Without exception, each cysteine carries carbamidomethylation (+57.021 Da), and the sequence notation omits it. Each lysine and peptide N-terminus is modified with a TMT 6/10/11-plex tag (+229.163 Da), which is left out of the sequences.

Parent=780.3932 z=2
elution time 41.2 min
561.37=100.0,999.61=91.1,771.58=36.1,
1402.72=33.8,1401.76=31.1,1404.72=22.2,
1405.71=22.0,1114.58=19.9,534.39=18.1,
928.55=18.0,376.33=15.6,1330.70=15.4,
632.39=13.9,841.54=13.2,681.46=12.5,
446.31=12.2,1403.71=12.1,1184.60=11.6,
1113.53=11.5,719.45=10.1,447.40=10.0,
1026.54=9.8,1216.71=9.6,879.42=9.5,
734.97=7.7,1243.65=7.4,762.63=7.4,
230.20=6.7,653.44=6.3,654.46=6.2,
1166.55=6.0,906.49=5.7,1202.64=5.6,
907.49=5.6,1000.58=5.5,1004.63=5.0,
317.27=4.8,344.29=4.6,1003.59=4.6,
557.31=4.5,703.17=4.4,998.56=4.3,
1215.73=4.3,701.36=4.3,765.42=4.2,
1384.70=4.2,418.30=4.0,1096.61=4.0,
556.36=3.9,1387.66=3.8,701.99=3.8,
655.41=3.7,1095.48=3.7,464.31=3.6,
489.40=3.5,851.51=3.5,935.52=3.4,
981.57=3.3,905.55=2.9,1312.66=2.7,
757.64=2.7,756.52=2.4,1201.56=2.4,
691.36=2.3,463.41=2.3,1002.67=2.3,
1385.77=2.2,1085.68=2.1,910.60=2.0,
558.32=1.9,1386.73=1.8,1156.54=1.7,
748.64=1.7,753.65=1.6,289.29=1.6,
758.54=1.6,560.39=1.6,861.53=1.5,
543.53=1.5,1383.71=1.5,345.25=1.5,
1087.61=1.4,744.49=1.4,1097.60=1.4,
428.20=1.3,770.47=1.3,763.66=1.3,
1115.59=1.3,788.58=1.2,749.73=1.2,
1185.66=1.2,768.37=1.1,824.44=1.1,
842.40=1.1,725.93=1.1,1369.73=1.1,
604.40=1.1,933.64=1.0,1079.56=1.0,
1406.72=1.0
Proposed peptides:
1. SEDASCFSAK (confidence 0.99)
Formula: C60[13C]8H108N14[15N]2O23S | Monoisotopic mass: 1558.7703 Da | Precursor mass error: +1.0 ppm | Intensity explained: 59% | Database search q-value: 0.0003 | Residues whose order the peaks leave open: none
Explained peaks: 561.37 b(3), 999.61 y(7), 771.58 p-H2O(2+), 1114.58 y(8), 534.39 y(3), 928.55 y(6), 376.33 y(1), 632.39 b(4), 841.54 y(5), 681.46 y(4), 446.31 b(2), 1184.60 b(9), 1113.53 b(8), 719.45 b(5), 447.40 y(2), 1026.54 b(7), 879.42 b(6), 1243.65 y(9), 1166.55 b(9)-H2O, 1000.58 y(7) M+1, 317.27 b(1), 998.56 a(7), 701.36 b(5)-H2O, 418.30 a(2), 1096.61 y(8)-H2O, 1095.48 b(8)-H2O, 851.51 a(6), 981.57 y(7)-H2O, 1115.59 y(8) M+1, 1185.66 b(9) M+1, 842.40 y(5) M+1

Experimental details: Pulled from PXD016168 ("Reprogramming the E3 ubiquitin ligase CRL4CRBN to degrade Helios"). Species sampled: Homo sapiens. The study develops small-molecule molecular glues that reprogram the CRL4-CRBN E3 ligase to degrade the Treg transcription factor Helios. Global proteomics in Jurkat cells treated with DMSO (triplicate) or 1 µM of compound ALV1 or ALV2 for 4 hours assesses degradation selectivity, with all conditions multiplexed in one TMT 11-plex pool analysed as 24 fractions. Recorded for this sample: run type: fraction series; strain: Jurkat; material: cells; health: T-cell acute lymphoblastic leukemia cell line; time: 4 hours; tmt channels: vehicle (DMSO) x3, ALV1 1 µM, ALV2 1 µM; fraction: 13. Protease used: trypsin. Spectra were acquired by CID fragmentation; the instrument was Orbitrap Fusion Lumos. Fragment masses are of low resolution, good to about 0.5 m/z.